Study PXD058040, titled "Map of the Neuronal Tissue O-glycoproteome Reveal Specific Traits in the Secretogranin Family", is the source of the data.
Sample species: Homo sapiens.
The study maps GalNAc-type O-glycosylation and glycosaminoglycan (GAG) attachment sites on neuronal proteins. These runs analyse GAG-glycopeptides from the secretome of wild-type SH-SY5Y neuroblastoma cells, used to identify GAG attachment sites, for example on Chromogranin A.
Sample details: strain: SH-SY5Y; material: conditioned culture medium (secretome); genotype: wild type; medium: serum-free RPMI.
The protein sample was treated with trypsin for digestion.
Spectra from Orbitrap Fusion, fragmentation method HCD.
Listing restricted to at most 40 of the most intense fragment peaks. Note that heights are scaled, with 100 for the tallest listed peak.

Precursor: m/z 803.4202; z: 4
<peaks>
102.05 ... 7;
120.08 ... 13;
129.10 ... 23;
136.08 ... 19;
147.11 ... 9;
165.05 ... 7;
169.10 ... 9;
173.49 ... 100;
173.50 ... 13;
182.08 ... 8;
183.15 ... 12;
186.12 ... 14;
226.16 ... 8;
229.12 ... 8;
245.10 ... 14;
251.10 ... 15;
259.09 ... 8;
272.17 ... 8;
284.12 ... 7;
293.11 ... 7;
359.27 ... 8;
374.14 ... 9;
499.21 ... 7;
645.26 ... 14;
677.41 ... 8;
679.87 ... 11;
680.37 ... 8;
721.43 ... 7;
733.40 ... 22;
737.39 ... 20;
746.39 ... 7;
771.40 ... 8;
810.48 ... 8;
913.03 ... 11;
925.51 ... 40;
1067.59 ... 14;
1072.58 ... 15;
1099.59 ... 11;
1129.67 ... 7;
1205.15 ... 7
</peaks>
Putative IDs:
#1 ATESGAQSAPLPM(+15.99)EGVDISPKQDEGVLKVIK (confidence 60%)
Precursor neutral mass: 3209.652 Da
Peaks accounted for:
102.05,Imm-E
129.10,y1-H2O+
147.11,y1+
284.12,b3-H2O+
359.27,y3+
499.21,b6-H2O+
677.41,y12++
733.40,y20+++
913.03,y17++
1067.59,y20-CH4SO++
1099.59,y20++